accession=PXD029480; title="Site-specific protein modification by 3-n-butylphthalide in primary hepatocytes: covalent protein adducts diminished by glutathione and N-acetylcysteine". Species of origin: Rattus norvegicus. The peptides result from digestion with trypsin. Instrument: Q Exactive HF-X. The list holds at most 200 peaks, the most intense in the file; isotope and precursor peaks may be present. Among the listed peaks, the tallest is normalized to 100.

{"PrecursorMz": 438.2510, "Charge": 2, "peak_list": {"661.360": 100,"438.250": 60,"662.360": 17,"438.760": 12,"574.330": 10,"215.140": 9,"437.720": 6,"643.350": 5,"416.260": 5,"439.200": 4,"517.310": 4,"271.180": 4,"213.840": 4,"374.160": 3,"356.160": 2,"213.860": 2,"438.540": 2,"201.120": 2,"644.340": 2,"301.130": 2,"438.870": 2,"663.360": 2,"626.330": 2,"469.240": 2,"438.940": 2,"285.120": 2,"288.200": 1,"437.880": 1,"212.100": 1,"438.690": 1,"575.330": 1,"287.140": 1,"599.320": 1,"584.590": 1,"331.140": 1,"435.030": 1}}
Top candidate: TISGTGALR
Confidence: 0.99
Not ruled out: none
PTMs: none | Elemental formula: C36H66N12O13 | Calculated mass: 874.4872 Da | Backbone bonds with an ion: 5 of 8 | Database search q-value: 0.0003 | Observed mass: 874.487 Da | Specificity: one end was not made by the enzyme | Residues the ladder does not order: T1-I2, G6-A7, L8-R9
Matched peaks:
* 215.140 = b2+
* 271.180 = y2-NH3+
* 288.200 = y2+
* 416.260 = y4+
* 438.250 = p++
* 517.310 = y5+
* 574.330 = y6+
* 575.330 = y6+ M+1
* 643.350 = y7-H2O+
* 644.340 = y7-NH3+
* 661.360 = y7+
* 662.360 = y7+ M+1
* 663.360 = y7+ M+2